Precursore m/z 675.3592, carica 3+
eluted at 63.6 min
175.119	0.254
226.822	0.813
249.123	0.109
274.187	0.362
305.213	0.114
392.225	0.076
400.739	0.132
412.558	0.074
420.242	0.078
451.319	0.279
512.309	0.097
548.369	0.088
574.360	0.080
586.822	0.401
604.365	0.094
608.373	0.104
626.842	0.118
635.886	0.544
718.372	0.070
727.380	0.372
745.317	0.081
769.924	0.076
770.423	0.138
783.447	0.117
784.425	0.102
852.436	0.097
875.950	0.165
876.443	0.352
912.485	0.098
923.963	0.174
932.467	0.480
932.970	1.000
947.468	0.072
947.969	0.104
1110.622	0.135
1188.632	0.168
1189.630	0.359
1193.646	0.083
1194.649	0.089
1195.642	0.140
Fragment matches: y1 at 175.119; y2 at 274.187; y7 2+ at 400.739; y11 2+ at 586.822; b3 at 608.373; b5 at 852.436; b14 2+ at 875.950; y7-NH3 at 783.447; y7-NH3 2+ at 392.225; y8-NH3 at 912.485; cleaved tag at 305.213
Best hit: [TMTpro]-FGVEDGSVEGLRAEVR (90%)
Modifications: a TMTpro tag on the N-terminus
Chemical formula: C81[13C]7H143N23[15N]2O29
Calculated mass: 2023.0659 Da
Mass error: -5.0 ppm
Observed mass: 2023.056 Da
Stretches of unproven order: F1-V3, E4-D5, G6-E9, G10-E14

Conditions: For digestion, trypsin was used. Instrument = Orbitrap Fusion Lumos.